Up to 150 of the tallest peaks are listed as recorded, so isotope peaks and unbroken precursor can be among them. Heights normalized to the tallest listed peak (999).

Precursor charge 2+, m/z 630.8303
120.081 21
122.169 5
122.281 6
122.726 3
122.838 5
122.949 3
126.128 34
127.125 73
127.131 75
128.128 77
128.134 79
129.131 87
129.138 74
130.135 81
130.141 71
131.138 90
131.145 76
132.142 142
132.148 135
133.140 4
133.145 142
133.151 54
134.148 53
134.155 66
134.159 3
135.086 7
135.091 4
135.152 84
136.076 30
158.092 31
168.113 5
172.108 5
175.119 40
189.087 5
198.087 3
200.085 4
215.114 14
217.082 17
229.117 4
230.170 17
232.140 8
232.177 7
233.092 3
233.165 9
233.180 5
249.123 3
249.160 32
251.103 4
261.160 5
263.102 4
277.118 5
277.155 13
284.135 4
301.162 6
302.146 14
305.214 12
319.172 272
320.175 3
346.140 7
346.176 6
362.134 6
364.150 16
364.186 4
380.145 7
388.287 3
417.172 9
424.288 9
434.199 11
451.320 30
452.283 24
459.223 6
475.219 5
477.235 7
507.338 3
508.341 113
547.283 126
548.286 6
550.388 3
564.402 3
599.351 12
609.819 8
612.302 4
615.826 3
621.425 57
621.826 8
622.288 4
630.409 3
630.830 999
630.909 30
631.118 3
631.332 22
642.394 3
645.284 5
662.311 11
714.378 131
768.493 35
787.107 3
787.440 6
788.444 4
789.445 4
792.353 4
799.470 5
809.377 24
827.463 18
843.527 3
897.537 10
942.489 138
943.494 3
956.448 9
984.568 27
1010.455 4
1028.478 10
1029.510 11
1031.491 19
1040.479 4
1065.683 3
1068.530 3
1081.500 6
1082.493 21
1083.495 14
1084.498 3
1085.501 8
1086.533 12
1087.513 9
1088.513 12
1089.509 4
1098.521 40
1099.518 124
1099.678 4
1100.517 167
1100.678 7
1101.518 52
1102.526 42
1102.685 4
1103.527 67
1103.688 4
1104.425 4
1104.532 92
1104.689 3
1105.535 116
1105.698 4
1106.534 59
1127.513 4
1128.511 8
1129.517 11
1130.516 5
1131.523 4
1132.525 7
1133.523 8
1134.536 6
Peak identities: 175.119 y1 +R, 232.140 y2 +G, 319.172 y3 +S, 434.199 y4 +D, 547.283 y5 +I, 662.311 y6 +D, 809.377 y7 +F, 452.283 b1 +(+304.21)-F, 599.351 b2 +F, 714.378 b3 +D, 827.463 b4 +I, 942.489 b5 +D, 1086.533 b7 +SG, 158.092 y1-NH3, 215.114 y2-NH3, 301.162 y3-H2O, 302.146 y3-NH3, 417.172 y4-NH3, 645.284 y6-NH3, 792.353 y7-NH3, 1068.530 b7-H2O, 424.288 a1, 799.470 a4, 621.826 parent-H2O++, 630.830 parent++, 229.117 internal DI, 263.102 internal FD, 120.081 Imm-F, 305.214 intact tag, 126.128 reporter ion, 127.125 reporter ion, 127.131 reporter ion, 128.128 reporter ion, 128.134 reporter ion, 129.131 reporter ion, 129.138 reporter ion, 130.135 reporter ion, 130.141 reporter ion, 131.138 reporter ion, 131.145 reporter ion, 132.142 reporter ion, 132.148 reporter ion, 133.140 reporter ion, 133.145 reporter ion, 133.151 reporter ion, 134.148 reporter ion, 134.155 reporter ion, 134.159 reporter ion, 135.152 reporter ion, 320.175 y3 iso1, 548.286 y5 iso1, 631.332 parent++ iso1, 943.494 b5 iso1
Leading candidate: (+304.21)-FFDIDSGR
Confidence: 99%
Modified residues: a TMTpro tag on the N-terminus | Calculated mass: 1259.6471 Da | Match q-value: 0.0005 | Precursor neutral mass: 1259.646 Da | Order not shown by the fragments: none

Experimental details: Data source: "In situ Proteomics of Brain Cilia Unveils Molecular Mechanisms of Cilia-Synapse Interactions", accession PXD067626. This sample is of Mus musculus origin. Recorded for this sample: extract: streptavidin-enriched biotinylated proteins; fraction: fraction 9. Digestion was done with trypsin. Note that fragmentation was by HCD.